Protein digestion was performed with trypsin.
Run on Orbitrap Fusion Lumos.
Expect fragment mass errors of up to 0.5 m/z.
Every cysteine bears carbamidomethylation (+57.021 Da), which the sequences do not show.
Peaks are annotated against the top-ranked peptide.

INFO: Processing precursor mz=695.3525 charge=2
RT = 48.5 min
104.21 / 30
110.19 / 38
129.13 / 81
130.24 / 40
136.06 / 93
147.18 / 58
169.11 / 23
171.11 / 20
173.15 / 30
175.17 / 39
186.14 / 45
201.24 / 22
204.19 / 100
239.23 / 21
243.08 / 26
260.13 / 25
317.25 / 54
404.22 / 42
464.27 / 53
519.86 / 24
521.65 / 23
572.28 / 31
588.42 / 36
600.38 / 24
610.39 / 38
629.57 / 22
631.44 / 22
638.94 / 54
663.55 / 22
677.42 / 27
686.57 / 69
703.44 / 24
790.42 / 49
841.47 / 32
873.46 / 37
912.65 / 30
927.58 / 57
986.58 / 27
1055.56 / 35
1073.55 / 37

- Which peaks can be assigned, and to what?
  147.18 y1
204.19 y2
317.25 y3
404.22 y4
588.42 y6
703.44 y7
790.42 y8
927.58 y9
464.27 y9^2+
610.39 y11^2+
638.94 y12^2+
171.11 b2
600.38 b5
873.46 b8
986.58 b9
1073.55 b10
129.13 y1-H2O
186.14 y2-H2O
519.86 y10-H2O^2+
1055.56 b10-H2O
686.57 p-H2O^2+
110.19 immonium H
136.06 immonium Y

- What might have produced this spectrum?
  1) LGYEHSDALSLGK 0.99

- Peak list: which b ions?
  b2, b5, b8, b9 and b10.